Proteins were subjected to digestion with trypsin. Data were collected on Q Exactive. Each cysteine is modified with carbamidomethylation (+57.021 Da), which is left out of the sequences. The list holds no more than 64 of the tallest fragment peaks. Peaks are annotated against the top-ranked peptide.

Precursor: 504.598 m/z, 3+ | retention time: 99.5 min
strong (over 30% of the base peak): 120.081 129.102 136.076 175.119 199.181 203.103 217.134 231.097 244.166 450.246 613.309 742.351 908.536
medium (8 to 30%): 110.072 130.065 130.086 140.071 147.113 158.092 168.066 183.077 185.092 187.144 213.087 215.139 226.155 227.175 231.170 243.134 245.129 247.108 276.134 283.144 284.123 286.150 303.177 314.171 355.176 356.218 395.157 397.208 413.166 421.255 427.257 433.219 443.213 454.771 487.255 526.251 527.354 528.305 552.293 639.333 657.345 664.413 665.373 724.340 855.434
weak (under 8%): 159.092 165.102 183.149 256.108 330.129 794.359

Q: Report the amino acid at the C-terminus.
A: Arginine (R)

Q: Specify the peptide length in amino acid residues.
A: 12 amino acid residues.

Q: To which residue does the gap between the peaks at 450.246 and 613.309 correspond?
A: The match is tyrosine (Y): gap 163.063, residue mass 163.063.

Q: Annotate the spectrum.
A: 175.119: y1 | 303.177: y2 | 450.246: y3 | 613.309: y4 | 742.351: y5 | 855.434: y6 | 227.175: b2 | 356.218: b3 | 427.257: b4 | 657.345: b6 | 158.092: y1-NH3 | 286.150: y2-NH3 | 433.219: y3-NH3 | 724.340: y5-H2O | 639.333: b6-H2O | 199.181: a2 | 187.144: TL-CO internal | 203.103: ET-CO internal | 213.087: ET-H2O internal | 215.139: TL internal | 231.097: ET internal | 243.134: IE internal | 276.134: FQ internal | 314.171: IEA internal | 330.129: EAE internal | 443.213: IEAE internal | 120.081: immonium F | 136.076: immonium Y

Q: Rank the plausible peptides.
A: IIEAETLEYFQR (almost certain, 99%)

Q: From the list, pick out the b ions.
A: b2, b3, b4 and b6.

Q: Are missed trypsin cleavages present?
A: No site was missed.